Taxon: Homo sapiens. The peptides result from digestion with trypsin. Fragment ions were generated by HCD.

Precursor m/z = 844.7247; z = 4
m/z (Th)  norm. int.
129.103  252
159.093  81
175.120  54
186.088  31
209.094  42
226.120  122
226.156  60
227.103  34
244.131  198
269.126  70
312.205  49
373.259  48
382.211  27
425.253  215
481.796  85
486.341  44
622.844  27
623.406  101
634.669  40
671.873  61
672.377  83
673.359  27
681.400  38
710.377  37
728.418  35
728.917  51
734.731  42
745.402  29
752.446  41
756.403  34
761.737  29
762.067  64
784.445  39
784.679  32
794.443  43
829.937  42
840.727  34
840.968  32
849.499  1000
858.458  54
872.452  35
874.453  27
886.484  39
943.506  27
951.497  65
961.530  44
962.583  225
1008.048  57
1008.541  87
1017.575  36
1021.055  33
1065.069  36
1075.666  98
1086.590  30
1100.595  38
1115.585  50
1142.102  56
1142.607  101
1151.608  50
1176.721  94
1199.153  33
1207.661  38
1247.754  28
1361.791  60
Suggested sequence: KDPKFEELQKVLMEWINATLLPEHIVVR
Confidence: 99%
Modified residues: none; Precursor mass error: +8.1 ppm; Bonds covered: 18 of 27; Residues whose order the peaks leave open: K1-D2, P3-E6, E7-Q9, K10-V11, M13-E14
Annotated peaks: y7+ 849.499 | y8+ 962.583 | y7++ 425.253 | b2+ 244.131 | b2-H2O+ 226.120 | b19-NH3++ 1142.607 | y5+ 623.406 | y9+ 1075.666 | y10+ 1176.721 | b16++ 13C 1008.541 | y8++ 481.796 | b16+++ 672.377 | immonium W 159.093 | b15++ 951.497 | b11++ 671.873 | internal PK 226.156 | y12+ 1361.791 | b16++ 1008.048 | b19-H2O++ 1142.102 | b14++ 858.458 | y1+ 175.120 | b12++ 13C 728.917 | b9+ 1115.585 | y5++ 312.205 | y3+ 373.259 | y4+ 486.341 | y6+ 752.446 | b15+++ 634.669 | y15-H2O++ 886.484 | b20++ 1207.661 | b18++ 1100.595 | y12++ 681.400 | b17+++ 710.377 | b17++ 1065.069 | y17++ 1017.575 | b12++ 728.418 | b2-NH3+ 227.103 | b20-NH3++ 1199.153 | internal NA 186.088 | b6+ 745.402 | y11+ 1247.754